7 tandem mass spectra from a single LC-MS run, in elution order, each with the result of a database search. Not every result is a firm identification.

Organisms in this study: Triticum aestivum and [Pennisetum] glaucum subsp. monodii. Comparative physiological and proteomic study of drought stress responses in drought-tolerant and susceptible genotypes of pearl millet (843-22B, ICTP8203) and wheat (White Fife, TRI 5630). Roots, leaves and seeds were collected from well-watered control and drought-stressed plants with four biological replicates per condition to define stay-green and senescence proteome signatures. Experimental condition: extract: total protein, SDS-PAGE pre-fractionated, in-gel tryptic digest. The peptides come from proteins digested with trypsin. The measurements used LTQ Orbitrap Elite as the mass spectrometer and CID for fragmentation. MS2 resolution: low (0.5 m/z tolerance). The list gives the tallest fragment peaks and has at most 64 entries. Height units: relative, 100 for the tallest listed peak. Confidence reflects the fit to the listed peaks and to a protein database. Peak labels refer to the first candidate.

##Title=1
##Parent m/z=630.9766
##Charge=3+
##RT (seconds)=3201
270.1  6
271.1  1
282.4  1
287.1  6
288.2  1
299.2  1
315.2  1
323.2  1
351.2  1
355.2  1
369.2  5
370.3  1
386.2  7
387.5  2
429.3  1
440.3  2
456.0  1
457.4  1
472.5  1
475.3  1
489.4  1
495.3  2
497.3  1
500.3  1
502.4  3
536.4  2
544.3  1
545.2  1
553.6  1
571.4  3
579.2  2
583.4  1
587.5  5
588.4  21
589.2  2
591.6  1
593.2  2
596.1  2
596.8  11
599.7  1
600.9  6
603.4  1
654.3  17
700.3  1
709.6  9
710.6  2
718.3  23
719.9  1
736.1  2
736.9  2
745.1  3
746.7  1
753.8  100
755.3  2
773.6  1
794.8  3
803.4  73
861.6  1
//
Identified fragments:
b2-NH3+ 270.1
b2+ 287.1
b3+ 386.2
b11++ 588.4
y12++ 654.3
y13++ 718.3
y14++ 753.8
Call: DK[+43.0058]VAQDSDSEGLKQTAR
Reliability: moderate
Not ruled out: [+43.0058]-DKVAQDSDSEGLKQTAR (very weak)

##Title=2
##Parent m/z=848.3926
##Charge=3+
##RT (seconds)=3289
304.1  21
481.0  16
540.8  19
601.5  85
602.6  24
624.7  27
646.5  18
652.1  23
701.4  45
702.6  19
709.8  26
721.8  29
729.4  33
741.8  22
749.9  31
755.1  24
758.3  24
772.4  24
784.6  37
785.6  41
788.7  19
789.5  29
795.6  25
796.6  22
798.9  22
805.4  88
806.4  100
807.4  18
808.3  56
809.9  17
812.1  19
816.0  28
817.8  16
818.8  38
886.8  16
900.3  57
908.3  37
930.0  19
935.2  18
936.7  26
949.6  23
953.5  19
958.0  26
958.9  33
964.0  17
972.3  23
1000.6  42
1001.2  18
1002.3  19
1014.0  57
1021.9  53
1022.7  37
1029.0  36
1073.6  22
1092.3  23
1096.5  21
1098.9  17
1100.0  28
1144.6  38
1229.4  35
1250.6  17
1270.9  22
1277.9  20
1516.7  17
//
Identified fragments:
y2+ 304.1
y5+ 601.5
y5+ 13C 602.6
b14++ 652.1
y6+ 729.4
b16++ 758.3
y13++ 808.3
y7+ 900.3
b18++ 908.3
y16++ 958.0
b19++ 972.3
y18++ 1021.9
y20++ 1100.0
Call: ADASGVGAGDKEDENVQK[+43.0058]QPAEER
Reliability: very weak
Not ruled out: ADASGVGAGDK[+43.0058]EDENVQKQPAEER (very weak)

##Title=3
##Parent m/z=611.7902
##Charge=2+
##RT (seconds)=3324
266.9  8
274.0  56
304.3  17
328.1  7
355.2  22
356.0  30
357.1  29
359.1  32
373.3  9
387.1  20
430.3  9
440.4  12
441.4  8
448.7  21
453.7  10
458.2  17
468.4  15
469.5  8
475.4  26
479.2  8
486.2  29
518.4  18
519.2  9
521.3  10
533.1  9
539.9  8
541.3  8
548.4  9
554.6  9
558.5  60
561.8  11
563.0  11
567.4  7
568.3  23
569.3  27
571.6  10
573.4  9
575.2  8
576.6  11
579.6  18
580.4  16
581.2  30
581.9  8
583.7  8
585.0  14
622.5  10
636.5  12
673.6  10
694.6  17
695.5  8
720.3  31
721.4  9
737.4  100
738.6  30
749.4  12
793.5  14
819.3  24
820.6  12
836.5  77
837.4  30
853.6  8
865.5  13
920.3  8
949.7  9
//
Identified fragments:
b3+ 274.0
y2+ 304.3
b4+ 387.1
y3-NH3+ or a5+ 458.2
y3+ 475.4
b5+ 486.2
y4+ 622.5
y5+ 737.4
y5+ 13C 738.6
y6+ 836.5
y6+ 13C 837.4
Call: TGDIVDM[+15.9949]K[+43.0058]ER
Reliability: strong
Molecular formula: C48H83N15O20S
Monoisotopic mass: 1221.5660 Da
Matched intensity: 35%

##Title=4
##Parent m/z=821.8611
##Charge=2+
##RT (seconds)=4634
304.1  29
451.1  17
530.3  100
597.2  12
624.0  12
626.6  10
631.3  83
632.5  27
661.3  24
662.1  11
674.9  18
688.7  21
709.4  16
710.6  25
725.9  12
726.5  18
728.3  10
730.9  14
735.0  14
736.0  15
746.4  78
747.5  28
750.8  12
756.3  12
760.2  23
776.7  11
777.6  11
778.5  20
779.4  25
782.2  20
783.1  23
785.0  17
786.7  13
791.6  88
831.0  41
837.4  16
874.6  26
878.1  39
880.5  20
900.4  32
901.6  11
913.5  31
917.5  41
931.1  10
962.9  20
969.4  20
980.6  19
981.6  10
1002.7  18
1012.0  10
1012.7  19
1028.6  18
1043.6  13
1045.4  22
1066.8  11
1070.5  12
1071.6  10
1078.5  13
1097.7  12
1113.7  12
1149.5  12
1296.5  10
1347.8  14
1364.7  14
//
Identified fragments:
y2+ 304.1
b4+ 451.1
y4+ 530.3
y5+ 631.3
y5+ 13C 632.5
b6-NH3+ 709.4
y6-H2O+ 728.3
b12++ 735.0
y6+ 746.4
y6+ 13C 747.5
y12++ 756.3
y7-NH3+ 900.4
y7-NH3+ 13C 901.6
y7+ 917.5
y8+ 1045.4
y11+ 1364.7
Call: MFGDFQK[+43.0058]DTPEER
Reliability: strong
Molecular formula: C70H103N19O25S
Monoisotopic mass: 1641.7093 Da
Matched intensity: 37%

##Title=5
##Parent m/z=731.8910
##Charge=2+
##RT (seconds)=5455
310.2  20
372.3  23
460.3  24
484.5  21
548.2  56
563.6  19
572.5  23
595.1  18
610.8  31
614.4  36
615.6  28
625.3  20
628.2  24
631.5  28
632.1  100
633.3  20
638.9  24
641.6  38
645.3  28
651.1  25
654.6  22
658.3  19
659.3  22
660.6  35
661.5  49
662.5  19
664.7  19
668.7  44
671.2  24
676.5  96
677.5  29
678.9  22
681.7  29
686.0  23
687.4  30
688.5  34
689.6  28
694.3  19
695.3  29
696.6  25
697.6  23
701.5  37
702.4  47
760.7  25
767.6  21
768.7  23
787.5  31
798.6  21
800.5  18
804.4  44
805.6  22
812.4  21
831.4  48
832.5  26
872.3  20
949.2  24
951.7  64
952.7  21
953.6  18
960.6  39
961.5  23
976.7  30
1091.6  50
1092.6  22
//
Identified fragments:
b3+ 372.3
y5+ 548.2
y11++ 610.8
b5-H2O+ 614.4
b5+ 632.1
b5+ 13C 633.3
y6+ 661.5
y6+ 13C 662.5
y8+ 831.4
y8+ 13C 832.5
y9+ 960.6
y9+ 13C 961.5
y10+ 1091.6
y10+ 13C 1092.6
Call: [+43.0058]-SIKMEGLLWGASK
Reliability: weak
Not ruled out: SIK[+43.0058]MEGLLWGASK (very weak)

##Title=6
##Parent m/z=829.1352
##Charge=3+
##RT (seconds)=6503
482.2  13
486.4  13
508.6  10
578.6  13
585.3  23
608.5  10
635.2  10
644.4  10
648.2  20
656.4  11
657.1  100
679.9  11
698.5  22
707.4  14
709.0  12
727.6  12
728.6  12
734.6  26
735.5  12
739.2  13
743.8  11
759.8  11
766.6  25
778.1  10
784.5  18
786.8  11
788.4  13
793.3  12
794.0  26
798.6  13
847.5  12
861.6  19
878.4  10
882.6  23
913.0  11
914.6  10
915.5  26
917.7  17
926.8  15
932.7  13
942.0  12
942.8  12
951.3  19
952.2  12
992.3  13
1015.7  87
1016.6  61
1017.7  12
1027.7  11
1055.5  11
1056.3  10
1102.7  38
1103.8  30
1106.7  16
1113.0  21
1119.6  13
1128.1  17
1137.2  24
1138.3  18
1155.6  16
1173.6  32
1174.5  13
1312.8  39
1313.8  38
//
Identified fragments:
b10++ or b5+ 486.4
b6+ 585.3
y11++ 608.5
b7+ 656.4
y12++ 657.1
y13++ 707.4
y6+ 734.6
y6+ 13C 735.5
b16++ 784.5
y7+ 847.5
y17++ 915.5
y18++ 951.3
y9+ 1015.7
y9+ 13C 1016.6
b11-NH3+ 1055.5
b21++ 1056.3
y10+ 1102.7
y10+ 13C 1103.8
y22++ 1137.2
b12-H2O+ 1155.6
b12+ 1173.6
b12+ 13C 1174.5
y12+ 1312.8
y12+ 13C 1313.8
Call: LVSDAVAK[+43.0058]SGTTPLSPAIVFILDK
Reliability: strong
Molecular formula: C113H189N27O35
Monoisotopic mass: 2484.3839 Da
Matched intensity: 55%

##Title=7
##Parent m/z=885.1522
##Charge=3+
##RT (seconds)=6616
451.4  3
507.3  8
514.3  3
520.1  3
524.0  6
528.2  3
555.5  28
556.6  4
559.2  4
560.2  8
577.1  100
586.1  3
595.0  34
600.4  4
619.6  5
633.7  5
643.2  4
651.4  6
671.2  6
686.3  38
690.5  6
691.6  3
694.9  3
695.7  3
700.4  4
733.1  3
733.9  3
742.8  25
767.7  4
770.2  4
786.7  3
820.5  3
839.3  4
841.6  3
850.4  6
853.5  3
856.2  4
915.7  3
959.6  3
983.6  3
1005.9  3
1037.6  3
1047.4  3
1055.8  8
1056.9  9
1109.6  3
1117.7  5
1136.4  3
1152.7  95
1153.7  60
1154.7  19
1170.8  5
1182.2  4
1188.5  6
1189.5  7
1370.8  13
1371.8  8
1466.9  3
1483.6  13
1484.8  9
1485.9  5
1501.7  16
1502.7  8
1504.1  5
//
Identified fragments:
y10++ 577.1
b13++ 595.0
b7+ 600.4
b14++ 651.4
b15-H2O++ 686.3
y6+ 690.5
y6+ 13C 691.6
b15++ 694.9
y9-H2O+ 1037.6
b12+ 1117.7
y10+ 1152.7
y10+ 13C 1153.7
b13+ 1188.5
b15-H2O+ 1370.8
b15-H2O+ 13C 1371.8
b16-H2O+ 1483.6
b16-H2O+ 13C 1484.8
b16+ 1501.7
b16+ 13C 1502.7
Call: LGGTASLADLM[+15.9949]AALSLPPPK[+43.0058]APFLSR
Reliability: weak